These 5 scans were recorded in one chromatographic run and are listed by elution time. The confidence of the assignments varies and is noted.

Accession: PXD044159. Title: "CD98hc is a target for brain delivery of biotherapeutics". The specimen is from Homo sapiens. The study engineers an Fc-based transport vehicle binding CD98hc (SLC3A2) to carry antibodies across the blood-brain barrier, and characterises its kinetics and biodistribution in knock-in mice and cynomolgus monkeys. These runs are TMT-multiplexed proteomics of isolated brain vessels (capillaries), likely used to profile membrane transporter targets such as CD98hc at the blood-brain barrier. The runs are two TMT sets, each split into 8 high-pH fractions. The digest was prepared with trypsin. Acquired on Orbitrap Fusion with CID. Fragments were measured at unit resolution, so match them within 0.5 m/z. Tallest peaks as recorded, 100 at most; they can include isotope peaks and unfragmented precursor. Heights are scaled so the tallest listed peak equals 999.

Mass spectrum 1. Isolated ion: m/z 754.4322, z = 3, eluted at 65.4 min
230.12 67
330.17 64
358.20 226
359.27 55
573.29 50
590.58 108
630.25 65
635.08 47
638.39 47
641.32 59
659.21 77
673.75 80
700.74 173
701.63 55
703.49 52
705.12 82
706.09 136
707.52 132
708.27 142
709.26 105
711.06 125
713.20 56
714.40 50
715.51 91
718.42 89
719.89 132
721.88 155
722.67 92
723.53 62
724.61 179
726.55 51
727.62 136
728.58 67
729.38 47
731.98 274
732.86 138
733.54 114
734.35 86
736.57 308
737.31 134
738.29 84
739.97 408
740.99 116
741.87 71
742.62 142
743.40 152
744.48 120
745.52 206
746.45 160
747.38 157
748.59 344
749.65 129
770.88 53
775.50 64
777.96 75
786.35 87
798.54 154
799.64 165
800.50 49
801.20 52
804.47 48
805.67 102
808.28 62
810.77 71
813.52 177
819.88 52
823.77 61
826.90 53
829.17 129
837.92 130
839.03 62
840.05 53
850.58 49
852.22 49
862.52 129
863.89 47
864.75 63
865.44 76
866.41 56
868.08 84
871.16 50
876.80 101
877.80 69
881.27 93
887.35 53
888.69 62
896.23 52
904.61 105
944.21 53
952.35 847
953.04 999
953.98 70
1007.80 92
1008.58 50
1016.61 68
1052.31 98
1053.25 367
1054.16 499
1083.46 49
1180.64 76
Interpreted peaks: 330.17 = a1, 358.20 = b1, 590.58 = y8^2, 731.98 = b10^2, 798.54 = y5, 952.35 = y14^2
Candidate peptides:
* [+229.1629]-QPC[+57.0215]MPTHPQRPLVLK[+229.1629] via the M+1 peak 0.90
* [+229.1629]-QPC[+57.0215]MPTHPQ[+0.9840]RPLVLK[+229.1629] 0.05
Modifications: a TMT 6/10/11-plex tag on the N-terminus, carbamidomethylation on C3 and a TMT 6/10/11-plex tag on K15 | Monoisotopic mass: 2259.2750 Da | Backbone bonds with an ion: 3 of 14

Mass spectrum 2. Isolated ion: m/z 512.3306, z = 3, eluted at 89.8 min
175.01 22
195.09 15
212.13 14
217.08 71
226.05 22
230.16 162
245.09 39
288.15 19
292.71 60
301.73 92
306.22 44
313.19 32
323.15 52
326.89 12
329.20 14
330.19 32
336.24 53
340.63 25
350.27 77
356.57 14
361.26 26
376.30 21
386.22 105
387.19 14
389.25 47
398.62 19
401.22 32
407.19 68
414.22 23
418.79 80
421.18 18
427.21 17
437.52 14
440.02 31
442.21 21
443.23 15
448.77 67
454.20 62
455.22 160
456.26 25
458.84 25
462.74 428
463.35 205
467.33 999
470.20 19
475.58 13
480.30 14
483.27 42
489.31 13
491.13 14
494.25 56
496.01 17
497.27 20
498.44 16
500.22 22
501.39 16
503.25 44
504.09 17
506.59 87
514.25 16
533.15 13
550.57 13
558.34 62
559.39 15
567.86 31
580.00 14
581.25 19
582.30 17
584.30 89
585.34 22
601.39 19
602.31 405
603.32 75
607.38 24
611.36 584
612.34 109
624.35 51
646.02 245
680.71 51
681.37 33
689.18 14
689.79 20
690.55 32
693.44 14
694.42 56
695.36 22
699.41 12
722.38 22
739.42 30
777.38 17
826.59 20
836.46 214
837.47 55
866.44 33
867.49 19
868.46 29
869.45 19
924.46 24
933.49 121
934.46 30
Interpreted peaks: 175.01 = y1, 217.08 = a2, 245.09 = b2, 301.73 = b3^2, 306.22 = y5^2, 401.22 = y3, 418.79 = y7^2, 462.74 = b6^2, 467.33 = y8^2, 506.59 = parent-18^3, 567.86 = b8^2, 584.30 = b3-18, 602.31 = b3, 603.32 = b3 iso1, 611.36 = y5, 612.34 = y5 iso1, 624.35 = b9^2, 646.02 = y9^2, 694.42 = y10^2, 739.42 = y6, 836.46 = y7, 837.47 = y7 iso1, 924.46 = b6, 933.49 = y8, 934.46 = y8 iso1
Candidate peptides:
* FPK[+229.1629]PPQPIILR 0.99
Modifications: a TMT 6/10/11-plex tag on K3 | Monoisotopic mass: 1533.9598 Da | Backbone bonds with an ion: 9 of 10

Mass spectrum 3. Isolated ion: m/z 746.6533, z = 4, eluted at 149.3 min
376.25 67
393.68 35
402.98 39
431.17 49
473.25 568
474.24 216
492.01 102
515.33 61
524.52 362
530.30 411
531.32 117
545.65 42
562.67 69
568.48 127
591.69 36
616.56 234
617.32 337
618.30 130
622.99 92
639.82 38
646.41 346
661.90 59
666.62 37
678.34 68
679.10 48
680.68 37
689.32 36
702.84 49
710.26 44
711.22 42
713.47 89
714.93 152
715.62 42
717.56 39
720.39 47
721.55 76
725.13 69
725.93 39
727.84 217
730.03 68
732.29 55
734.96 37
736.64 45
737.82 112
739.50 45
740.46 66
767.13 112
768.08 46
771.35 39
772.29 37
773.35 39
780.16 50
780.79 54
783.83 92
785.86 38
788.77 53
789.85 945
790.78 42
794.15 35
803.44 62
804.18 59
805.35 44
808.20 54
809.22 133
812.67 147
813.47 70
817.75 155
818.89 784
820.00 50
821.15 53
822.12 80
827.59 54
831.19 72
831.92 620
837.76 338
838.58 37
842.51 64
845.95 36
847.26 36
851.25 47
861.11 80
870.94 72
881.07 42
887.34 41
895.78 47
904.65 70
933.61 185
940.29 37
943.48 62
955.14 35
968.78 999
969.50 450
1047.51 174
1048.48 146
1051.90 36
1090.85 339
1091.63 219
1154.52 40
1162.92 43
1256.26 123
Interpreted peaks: 376.25 = y1, 473.25 = y2, 474.24 = y2 iso1, 492.01 = b6^2, 524.52 = y7^2, 530.30 = y3, 531.32 = y3 iso1, 617.32 = y4, 618.30 = y4 iso1, 646.41 = b9^2, 721.55 = b4, 767.13 = b11^2, 803.44 = y5, 817.75 = b12^2, 861.11 = b13^2, 968.78 = b16^2, 1047.51 = y7, 1048.48 = y7 iso1, 1090.85 = b18^2
Candidate peptides:
* [+229.1629]-QLLHNFPPDQLTSSGAPFWSGPK[+229.1629] via the M+1 peak 0.85
* anything else 0.15
Modifications: a TMT 6/10/11-plex tag on the N-terminus and a TMT 6/10/11-plex tag on K23 | Monoisotopic mass: 2981.5805 Da | Backbone bonds with an ion: 12 of 22

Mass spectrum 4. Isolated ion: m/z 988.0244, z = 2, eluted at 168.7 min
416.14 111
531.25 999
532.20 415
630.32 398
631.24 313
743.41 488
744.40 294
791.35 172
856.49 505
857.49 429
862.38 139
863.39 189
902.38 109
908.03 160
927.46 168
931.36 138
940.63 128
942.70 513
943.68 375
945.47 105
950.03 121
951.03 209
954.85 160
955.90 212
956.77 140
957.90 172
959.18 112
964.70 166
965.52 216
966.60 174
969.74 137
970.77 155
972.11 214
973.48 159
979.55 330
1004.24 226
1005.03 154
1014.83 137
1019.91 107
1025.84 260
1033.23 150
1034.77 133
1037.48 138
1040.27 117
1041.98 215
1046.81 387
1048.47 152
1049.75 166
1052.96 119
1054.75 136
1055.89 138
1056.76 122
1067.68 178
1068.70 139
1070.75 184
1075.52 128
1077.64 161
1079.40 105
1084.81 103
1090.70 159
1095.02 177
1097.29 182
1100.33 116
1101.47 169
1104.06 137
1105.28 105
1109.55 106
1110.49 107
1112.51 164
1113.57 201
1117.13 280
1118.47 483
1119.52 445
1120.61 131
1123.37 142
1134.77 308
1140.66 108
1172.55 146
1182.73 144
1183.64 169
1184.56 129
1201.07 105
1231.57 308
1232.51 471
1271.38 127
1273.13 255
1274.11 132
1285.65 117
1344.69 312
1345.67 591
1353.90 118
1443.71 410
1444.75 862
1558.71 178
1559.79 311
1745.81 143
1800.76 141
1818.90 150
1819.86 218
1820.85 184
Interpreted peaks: 416.14 = b1, 531.25 = b2, 532.20 = b2 iso1, 630.32 = b3, 743.41 = b4, 744.40 = b4 iso1, 791.35 = y6, 856.49 = b5, 862.38 = y7, 973.48 = y8-17, 1101.47 = y9-17, 1112.51 = b7, 1118.47 = y9, 1183.64 = b8, 1184.56 = b8 iso1, 1231.57 = y10, 1344.69 = y11, 1443.71 = y12, 1558.71 = y13
Candidate peptides:
* [+229.1629]-WDVLIQQATQC[+57.0215]LNR via the M+1 peak 0.60
* [+229.1629]-WDVLIQQ[+0.9840]ATQC[+57.0215]LNR 0.15
* [+229.1629]-WDVLIQ[+0.9840]QATQC[+57.0215]LNR 0.10
* anything else 0.15

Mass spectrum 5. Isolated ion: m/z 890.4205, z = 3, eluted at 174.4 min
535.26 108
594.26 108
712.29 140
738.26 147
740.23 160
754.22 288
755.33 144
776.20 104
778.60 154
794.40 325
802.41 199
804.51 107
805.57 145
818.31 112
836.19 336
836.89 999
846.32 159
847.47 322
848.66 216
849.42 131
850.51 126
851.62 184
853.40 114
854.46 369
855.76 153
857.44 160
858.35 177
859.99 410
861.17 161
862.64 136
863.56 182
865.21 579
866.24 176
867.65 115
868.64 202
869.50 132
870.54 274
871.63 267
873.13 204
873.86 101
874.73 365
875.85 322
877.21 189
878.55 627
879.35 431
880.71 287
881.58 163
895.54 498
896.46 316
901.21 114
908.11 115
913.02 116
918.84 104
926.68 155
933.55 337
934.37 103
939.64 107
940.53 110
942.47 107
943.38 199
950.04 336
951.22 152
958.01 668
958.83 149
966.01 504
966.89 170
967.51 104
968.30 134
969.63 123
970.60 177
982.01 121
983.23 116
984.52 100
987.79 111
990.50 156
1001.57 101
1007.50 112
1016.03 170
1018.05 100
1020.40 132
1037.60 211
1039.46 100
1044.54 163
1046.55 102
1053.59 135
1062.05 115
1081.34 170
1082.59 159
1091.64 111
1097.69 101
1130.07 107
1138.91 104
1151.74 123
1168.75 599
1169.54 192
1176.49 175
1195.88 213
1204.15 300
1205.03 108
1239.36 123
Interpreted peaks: 794.40 = b11^2, 851.62 = b12^2, 854.46 = y7, 865.21 = y14^2, 940.53 = b6, 958.01 = b14^2, 968.30 = y8, 1053.59 = b7
Candidate peptides:
* [+229.1629]-FSTMPFLFC[+57.0215]NINNVC[+57.0215]N[+0.9840]FASR 0.25
* [+229.1629]-FSTMPFLFC[+57.0215]NINNVC[+57.0215]NFASR via the M+1 peak 0.15
* [+229.1629]-FSTMPFLFC[+57.0215]NIN[+0.9840]NVC[+57.0215]NFASR 0.10
* [+229.1629]-FSTMPFLFC[+57.0215]NINN[+0.9840]VC[+57.0215]NFASR 0.10
* anything else 0.40